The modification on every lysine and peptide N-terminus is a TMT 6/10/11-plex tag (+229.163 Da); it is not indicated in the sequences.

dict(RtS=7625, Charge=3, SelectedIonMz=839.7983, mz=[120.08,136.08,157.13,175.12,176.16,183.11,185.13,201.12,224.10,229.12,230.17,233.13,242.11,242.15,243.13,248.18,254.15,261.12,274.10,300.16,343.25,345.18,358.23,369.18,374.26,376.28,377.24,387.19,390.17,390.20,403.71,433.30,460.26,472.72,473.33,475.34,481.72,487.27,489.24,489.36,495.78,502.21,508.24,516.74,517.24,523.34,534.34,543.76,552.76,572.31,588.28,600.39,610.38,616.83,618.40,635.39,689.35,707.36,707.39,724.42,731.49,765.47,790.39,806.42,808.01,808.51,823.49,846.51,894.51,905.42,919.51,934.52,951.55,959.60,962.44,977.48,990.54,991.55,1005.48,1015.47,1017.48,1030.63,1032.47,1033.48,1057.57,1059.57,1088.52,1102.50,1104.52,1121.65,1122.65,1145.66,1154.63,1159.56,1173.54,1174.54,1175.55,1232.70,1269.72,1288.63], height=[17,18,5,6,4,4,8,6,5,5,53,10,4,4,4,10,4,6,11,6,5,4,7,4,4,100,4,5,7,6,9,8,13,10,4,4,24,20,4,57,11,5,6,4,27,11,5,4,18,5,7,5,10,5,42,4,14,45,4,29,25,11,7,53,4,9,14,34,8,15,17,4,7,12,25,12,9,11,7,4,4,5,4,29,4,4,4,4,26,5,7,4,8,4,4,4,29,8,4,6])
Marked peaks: 376.28 is y1, 230.17 is cleaved tag, 806.42 is b5, 707.36 is b4, 724.42 is y4, 919.51 is b6, 120.08 is Imm-F, 823.49 is y5, 689.35 is b4-H2O, 523.34 is y2, 991.55 is b7 M+1, 610.38 is y3, 990.54 is b7, 951.55 is y6, 1122.65 is y8 M+1, 1121.65 is y8, 1059.57 is b8-H2O, 377.24 is b1, 934.52 is y6-NH3, 707.39 is y4-NH3
Leading candidate: FTNDVIASTAFGLQVNSFK (confidence 0.99)
Mods: only the fixed ones
Molecular formula: C110[13C]8H183N25[15N]2O33
Monoisotopic mass: 2516.3681 Da
Backbone bonds with an ion: 12 of 18
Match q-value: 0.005
Residues whose order the peaks leave open: T2-D4, S8-F11, G12-L13

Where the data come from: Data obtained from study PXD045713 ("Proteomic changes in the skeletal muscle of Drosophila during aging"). Taxon: Drosophila melanogaster. Proteins were subjected to digestion with trypsin. The peptide ions were fragmented by HCD; the mass spectrometer was Orbitrap Fusion.